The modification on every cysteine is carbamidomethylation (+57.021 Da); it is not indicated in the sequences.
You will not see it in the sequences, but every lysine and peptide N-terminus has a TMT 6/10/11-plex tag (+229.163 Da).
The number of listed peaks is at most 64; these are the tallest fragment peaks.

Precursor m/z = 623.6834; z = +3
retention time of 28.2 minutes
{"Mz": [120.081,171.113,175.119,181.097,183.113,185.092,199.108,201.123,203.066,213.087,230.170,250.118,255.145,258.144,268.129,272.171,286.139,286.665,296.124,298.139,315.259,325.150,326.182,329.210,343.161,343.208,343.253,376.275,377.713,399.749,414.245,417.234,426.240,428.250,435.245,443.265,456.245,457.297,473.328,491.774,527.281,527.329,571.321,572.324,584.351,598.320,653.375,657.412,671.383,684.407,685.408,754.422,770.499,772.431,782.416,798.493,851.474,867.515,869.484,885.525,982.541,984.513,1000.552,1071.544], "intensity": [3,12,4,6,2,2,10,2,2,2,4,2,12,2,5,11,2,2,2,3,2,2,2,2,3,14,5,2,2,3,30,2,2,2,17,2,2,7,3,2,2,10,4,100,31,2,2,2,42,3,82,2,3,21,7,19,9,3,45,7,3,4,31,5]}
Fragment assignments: 572.324 b3; 685.408 b4; 869.484 y9; 671.383 y7; 1000.552 b7; 584.351 y6; 414.245 y4; 772.431 y8; 798.493 b5; 435.245 y9++; 343.208 y3; 171.113 int GI; 255.145 y2-NH3; 272.171 y2; 527.329 y5; 199.108 int PT; 851.474 y9-H2O; 457.297 b2; 885.525 b6; 181.097 int PT-H2O; 343.253 b1; 268.129 int PTS-H2O; 1071.544 y11; 230.170 cleaved tag; 175.119 y1; 984.513 y10; 867.515 b6-H2O; 343.161 int NDL; 982.541 b7-H2O; 770.499 a5; 183.113 int LS-H2O; 185.092 int DP-CO; 657.412 a4; 456.245 int NDLL; 326.182 y3-NH3; 426.240 y9-H2O++; 315.259 a1; 754.422 y8-H2O; 203.066 int SD; 213.087 int DP; 258.144 int SGI; 286.139 int PTS; 201.123 int LS; 527.281 int PTSGIA; 377.713 y8-H2O++; 653.375 y7-H2O
Sequence: LNDLLSDPTSGIAAPR, strong, 90%
PTMs: only the fixed ones
Molecular formula: C78[13C]4H138N21[15N]O27
Mass error: +4.1 ppm
Intensity explained: 92%
Backbone bonds with an ion: 15 of 15
Neutral mass: 1868.028 Da
Stretches of unproven order: none

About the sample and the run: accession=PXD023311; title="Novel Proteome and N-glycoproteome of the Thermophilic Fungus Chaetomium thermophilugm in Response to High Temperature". The sample comes from Thermochaetoides thermophila. Experimental condition: strain: CGMCC 3.17990; material: mycelium; medium: CCM medium; time: 3 days growth; temperature: 30, 50 and 55 °C mixed in one TMT set; fraction: 9. The digesting enzyme was trypsin. The instrument was Q Exactive Plus, and the fragmentation method was HCD.